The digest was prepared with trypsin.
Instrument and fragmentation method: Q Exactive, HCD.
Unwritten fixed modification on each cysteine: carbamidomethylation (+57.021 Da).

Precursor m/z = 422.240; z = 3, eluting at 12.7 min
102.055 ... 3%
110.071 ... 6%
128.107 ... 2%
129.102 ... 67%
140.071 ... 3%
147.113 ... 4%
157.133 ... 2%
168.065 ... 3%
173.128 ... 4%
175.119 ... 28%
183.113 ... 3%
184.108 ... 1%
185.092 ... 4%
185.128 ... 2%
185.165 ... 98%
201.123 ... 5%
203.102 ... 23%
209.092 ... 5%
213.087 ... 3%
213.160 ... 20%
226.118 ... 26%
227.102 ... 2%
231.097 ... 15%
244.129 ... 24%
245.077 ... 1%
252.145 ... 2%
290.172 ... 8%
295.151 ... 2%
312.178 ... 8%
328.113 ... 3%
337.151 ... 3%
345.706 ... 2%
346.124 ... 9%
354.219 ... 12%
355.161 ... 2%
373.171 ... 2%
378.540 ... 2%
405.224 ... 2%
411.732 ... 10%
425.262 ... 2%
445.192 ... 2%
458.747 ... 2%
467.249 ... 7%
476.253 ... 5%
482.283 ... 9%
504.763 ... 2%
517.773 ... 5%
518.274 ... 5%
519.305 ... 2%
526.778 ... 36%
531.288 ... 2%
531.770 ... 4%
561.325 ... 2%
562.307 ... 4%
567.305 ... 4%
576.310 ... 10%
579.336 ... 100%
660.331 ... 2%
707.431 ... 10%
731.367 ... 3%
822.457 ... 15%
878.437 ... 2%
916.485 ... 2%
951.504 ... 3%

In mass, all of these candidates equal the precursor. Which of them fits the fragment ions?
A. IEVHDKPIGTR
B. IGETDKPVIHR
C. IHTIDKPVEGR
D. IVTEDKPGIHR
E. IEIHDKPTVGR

Pick D, IVTEDKPGIHR.

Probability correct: 0.99
Assignments: y5 579.34, a2 185.17, y9^2 526.78, y1 175.12, DK internal 244.13, TE-28 internal 203.10, b2 213.16, TE internal 231.10, y7 822.46, y6^2 354.22, y7^2 411.73, y6 707.43, y10^2 576.31, y4 482.28, TED internal 346.12, y2 312.18, y5^2 290.17, y8-18^2 467.25, immonium H 110.07, VT internal 201.12, y8^2 476.25, y9-18^2 M+1 518.27, y9-18^2 517.77, VT-28 internal 173.13, y10-18^2 567.31, y5-17 562.31, immonium E 102.06, y8 951.50, VT-18 internal 183.11, TED-18 internal 328.11, TE-18 internal 213.09, y3 425.26, y2-17 295.15, PGIH internal 405.22, EDK-18 internal 355.16, EDK internal 373.17, y6-17^2 345.71, VTED internal 445.19, ED internal 245.08